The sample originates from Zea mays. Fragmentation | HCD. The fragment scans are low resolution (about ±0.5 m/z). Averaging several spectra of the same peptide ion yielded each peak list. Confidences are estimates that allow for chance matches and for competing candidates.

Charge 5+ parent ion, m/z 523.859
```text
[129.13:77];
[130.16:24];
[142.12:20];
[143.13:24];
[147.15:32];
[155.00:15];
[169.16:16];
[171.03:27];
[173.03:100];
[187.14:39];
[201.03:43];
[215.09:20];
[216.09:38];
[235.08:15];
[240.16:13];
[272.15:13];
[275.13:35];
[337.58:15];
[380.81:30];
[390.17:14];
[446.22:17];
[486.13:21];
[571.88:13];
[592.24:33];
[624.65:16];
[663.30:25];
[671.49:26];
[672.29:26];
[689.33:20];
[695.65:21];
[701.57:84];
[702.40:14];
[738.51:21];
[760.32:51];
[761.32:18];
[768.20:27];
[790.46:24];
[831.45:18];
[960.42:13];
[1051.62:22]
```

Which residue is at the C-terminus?
K, lysine.

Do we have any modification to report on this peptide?
No, nothing to report.

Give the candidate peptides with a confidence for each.
1. LTVAEPSKEENAEKEEAPASDDKK	0.99

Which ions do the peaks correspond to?
| m/z | ion |
|---|---|
| 129.13 | y(1)-H2O |
| 147.15 | y(1) |
| 187.14 | a(2) |
| 215.09 | b(2) |
| 275.13 | y(2) |
| 380.81 | y(7) 2+ |
| 390.17 | y(3) |
| 592.24 | y(5) |
| 663.30 | y(6) |
| 701.57 | y(19) 3+ |
| 760.32 | y(7) |
| 761.32 | y(7) 13C |
| 768.20 | y(21) 3+ |
| 831.45 | y(8) |
| 960.42 | y(9) |
| 1051.62 | y(19) 2+ |

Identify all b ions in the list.
b2.

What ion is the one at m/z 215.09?
The signal at m/z 215.09 corresponds to b(2), namely the first 2 residues (LT), charge 1+.

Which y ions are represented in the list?
y1, y2, y3, y5, y6, y7, y8, y9, y19 and y21.